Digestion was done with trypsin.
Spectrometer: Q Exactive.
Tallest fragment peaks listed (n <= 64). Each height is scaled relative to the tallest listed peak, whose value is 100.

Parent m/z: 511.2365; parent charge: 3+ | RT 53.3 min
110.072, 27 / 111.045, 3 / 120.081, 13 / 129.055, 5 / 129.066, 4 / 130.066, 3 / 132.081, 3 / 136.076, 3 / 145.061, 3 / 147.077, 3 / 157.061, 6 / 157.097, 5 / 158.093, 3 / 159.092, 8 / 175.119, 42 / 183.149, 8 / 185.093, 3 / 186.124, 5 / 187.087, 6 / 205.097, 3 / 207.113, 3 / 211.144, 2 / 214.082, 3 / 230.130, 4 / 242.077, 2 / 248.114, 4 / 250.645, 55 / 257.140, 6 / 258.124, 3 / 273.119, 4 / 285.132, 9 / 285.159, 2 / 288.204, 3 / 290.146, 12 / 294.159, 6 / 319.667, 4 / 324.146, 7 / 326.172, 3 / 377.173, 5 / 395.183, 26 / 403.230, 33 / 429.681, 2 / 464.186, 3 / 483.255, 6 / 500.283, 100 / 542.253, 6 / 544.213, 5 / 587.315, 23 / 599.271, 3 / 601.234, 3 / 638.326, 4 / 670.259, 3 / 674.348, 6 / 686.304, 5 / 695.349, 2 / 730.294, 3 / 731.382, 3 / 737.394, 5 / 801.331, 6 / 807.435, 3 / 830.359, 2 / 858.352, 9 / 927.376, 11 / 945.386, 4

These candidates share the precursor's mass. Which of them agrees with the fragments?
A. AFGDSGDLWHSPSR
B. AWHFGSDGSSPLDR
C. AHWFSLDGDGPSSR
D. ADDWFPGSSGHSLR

AWHFGSDGSSPLDR, option B.

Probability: 99%
Assignments:
imm(H)	110.072
imm(F)	120.081
internal-GS	145.061
internal-SP-CO	157.097
y1-NH3	158.093
imm(W)	159.092
y1	175.119
internal-PL-CO	183.149
internal-SP	185.093
internal-FG	205.097
internal-PL	211.144
a2	230.130
y4^2	250.645
b2	258.124
y2-NH3	273.119
y5-H2O^2	285.159
y2	290.146
y5^2	294.159
internal-WH	324.146
internal-PLD	326.172
b3-H2O	377.173
b3	395.183
y3	403.230
b8^2	429.681
b9-H2O^2	464.186
y4-NH3	483.255
y4	500.283
b4	542.253
y5	587.315
b5	599.271
y6	674.348
b6	686.304
b7	801.331
a8	830.359
b8	858.352
b9-H2O	927.376
b9	945.386